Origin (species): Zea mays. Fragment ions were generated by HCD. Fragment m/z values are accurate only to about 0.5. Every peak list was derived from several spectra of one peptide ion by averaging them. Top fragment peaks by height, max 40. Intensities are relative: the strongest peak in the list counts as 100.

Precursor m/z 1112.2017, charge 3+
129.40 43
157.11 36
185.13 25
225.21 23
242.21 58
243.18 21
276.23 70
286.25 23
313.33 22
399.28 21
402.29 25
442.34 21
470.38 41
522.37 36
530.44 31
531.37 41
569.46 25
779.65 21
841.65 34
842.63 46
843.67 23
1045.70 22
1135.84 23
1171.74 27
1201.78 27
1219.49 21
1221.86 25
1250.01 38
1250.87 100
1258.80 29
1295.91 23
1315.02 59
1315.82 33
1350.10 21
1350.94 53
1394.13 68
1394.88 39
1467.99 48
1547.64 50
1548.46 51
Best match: IQC[Carbamidomethyl]FSAEGTANFYMRPIEGLTVLVDMDTR, 0.90
Modifications: carbamidomethylation on C3
Elemental formula: C145H228N38O46S3
Stretches of unproven order: I1-Q2, S5-A6, T9-A10, N11-E18, G19-D25, M26-D27, T28-R29
Ion assignments:
157.11,y1-H2O
225.21,b2-NH3
242.21,b2
276.23,y2
402.29,b3
522.37,y4
531.37,b4-H2O
1135.84,y19++
1201.78,y11-H2O
1219.49,y11
1221.86,y21++
1250.01,y22++
1315.02,y23++
1350.10,b24++ or y24++
1394.13,y25++
1547.64,y27++